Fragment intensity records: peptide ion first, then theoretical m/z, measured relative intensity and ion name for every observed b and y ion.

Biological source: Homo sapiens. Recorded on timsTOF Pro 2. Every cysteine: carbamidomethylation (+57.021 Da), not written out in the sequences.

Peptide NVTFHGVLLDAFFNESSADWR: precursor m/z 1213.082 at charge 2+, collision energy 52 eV
361.198 716 y2+
599.294 984 b5+
656.315 611 b6+
721.326 515 y6+
755.383 999 b7+
868.468 67 b8+
964.412 320 y8+
981.552 507 b9+
1096.579 388 b10+
1111.480 283 y9+
1167.616 343 b11+
1258.549 500 y10+
1314.684 745 b12+
1329.586 373 y11+
1670.781 425 y14+

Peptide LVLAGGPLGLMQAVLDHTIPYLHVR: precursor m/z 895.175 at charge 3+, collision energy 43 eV
213.160 780 b2+
326.244 795 b3+
397.281 223 b4+
411.246 381 y3+
454.302 418 b5+
511.324 822 b6+
524.330 367 y4+
608.377 256 b7+
682.378 441 y11++
687.394 153 y5+
721.461 228 b8+
778.482 163 b9+
784.446 260 y6+
831.460 479 y14++
896.980 246 y15++
897.531 293 y7+
953.522 339 y16++
982.033 999 y17++
1038.575 321 y18++
1080.598 42 b21++
1087.101 846 y19++
1115.612 395 y20++
1135.637 344 y9+
1144.123 418 y21++
1179.641 270 y22++
1236.183 321 y23++
1250.664 237 y10+
1285.717 335 y24++
1363.748 270 y11+

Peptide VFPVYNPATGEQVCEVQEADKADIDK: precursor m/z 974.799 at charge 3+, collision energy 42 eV
344.197 583 b3+
443.265 168 b4+
490.251 521 y4+
606.329 530 b5+
689.383 371 y6+
720.372 442 b6+
804.410 442 y7+
810.383 672 y14++
875.447 752 y8+
967.444 919 y17++
1053.486 999 y19++
1102.013 787 y20++
1132.548 902 y10+
1159.034 707 y21++
1240.566 530 y22++
1274.587 610 b23++
1290.100 389 y23++
1338.626 663 y24++

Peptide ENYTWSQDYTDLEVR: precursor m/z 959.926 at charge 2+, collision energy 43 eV
244.093 500 b2+
274.187 606 y2+
403.230 595 y3+
407.156 425 b3+
508.204 372 b4+
516.314 404 y4+
631.341 473 y5+
694.283 414 b5+
732.389 999 y6+
781.315 112 b6+
895.452 271 y7+
909.374 234 b7+
1010.479 303 y8+
1138.537 436 y9+
1225.570 542 y10+
1403.539 48 b11+
1411.649 489 y11+
1512.697 128 y12+

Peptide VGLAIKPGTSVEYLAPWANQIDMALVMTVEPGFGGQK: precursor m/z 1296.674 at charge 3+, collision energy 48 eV
341.218 807 b4+
454.302 669 b5+
681.858 692 y13++
690.357 507 y7+
750.427 615 b15++
819.400 999 y8+
837.519 423 b9+
918.468 607 y9+
960.982 899 y18++
1019.516 484 y10+
1023.620 607 b11+
1053.522 599 y20++
1105.104 669 b21++
1150.556 192 y11+
1195.088 922 y22++
1228.138 607 b23++
1249.625 338 y12+
1263.657 522 b24++
1320.199 507 b25++
1362.709 146 y13+
1369.733 615 b26++
1435.253 592 b27++
1499.847 592 b15+

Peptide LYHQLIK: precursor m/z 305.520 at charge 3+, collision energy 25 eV
260.197 739 y2+
373.281 999 y3+
414.214 908 b3+
501.340 441 y4+
542.272 921 b4+
638.398 688 y5+